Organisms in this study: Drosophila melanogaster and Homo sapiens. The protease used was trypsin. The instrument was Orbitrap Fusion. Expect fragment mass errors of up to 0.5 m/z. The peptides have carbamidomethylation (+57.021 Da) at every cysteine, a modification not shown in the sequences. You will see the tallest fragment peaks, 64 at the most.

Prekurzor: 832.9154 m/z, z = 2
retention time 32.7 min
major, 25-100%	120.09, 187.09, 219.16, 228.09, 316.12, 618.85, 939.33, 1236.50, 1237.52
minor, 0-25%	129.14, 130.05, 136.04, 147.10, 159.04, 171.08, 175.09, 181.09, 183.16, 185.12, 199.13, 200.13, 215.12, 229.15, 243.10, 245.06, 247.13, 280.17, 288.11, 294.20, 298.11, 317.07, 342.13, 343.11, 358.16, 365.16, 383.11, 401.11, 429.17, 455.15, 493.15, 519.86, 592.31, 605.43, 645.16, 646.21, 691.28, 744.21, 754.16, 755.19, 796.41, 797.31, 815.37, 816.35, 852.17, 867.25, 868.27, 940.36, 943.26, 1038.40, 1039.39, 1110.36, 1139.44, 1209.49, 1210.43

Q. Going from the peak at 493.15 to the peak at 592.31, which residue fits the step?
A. Measured gap 99.16 versus residue mass 99.07: a match to valine (V).

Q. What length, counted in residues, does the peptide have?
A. Number of residues: 15.

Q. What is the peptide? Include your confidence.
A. ADELPTVSEMVQAFK
ID confidence: almost certain, 99%

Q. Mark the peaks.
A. b3+ = 316.12, b2+ = 187.09, y11+ = 1236.50, immonium F = 120.09, y8+ = 939.33, y11++ = 618.85, y11+ M+1 = 1237.52, y7+ = 852.17, b4+ = 429.17, a2+ = 159.04, y9+ = 1038.40, y10+ = 1139.44, y8+ M+1 = 940.36, b3-H2O+ = 298.11, y4+ = 493.15, y1+ = 147.10, y3+ = 365.16, y5+ = 592.31, a4+ = 401.11, y2+ = 294.20, a3+ = 288.11, y9++ = 519.86, y9+ M+1 = 1039.39

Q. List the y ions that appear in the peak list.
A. y1, y2, y3, y4, y5, y7, y8, y9, y10 and y11.

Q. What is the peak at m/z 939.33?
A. Peak at m/z 939.33, assigned y8+: the last 8 residues (SEMVQAFK), charge 1+.

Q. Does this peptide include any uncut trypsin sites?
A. The peptide contains none.

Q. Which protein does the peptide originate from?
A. Titin (clone 1.14, B7Z0I8, Drosophila melanogaster), residues 1589 to 1603.